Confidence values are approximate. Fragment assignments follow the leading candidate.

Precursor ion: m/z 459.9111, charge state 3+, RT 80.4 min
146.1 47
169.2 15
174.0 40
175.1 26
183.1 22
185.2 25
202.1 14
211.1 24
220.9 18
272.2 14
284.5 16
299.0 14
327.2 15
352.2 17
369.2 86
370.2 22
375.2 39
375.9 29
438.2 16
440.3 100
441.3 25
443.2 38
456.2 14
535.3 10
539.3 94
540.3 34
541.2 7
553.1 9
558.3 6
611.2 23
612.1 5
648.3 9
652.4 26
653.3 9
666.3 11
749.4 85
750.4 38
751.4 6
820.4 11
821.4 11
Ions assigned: 175.1 y1; 272.2 y2; 369.2 y3; 185.2 y3²⁺; 440.3 y4; 539.3 y5; 652.4 y6; 327.2 y6²⁺; 749.4 y7; 375.2 y7²⁺; 820.4 y8; 174.0 b1; 558.3 b5; 352.2 y3-NH3; 443.2 b4-H2O; 611.2 b6-H2O; 821.4 b8-H2O; 146.1 a1; 370.2 y3+i; 441.3 y4+i; 540.3 y5+i; 612.1 b6-H2O+i; 653.3 y6+i; 750.4 y7+i
ID: [Acetyl]-METGPAPLVAPPR (99%)
Modified residues: acetylation on the N-terminus | Formula: C61H100N16O18S | Theoretical neutral mass: 1376.7122 Da | Mass error: -0.5 ppm | Matched intensity: 78% | Bond coverage: 9 of 12 | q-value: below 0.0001 | Observed mass: 1376.711 Da | Order not shown by the fragments: E2-P5

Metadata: This sample is of Mus musculus origin. Recorded for this sample: strain: Swiss; material: brain synaptic membrane fraction; time: postnatal day 15. Protease used: trypsin. The measurements used Orbitrap Fusion as the mass spectrometer and HCD for fragmentation. The fragment scans are low resolution (about ±0.5 m/z).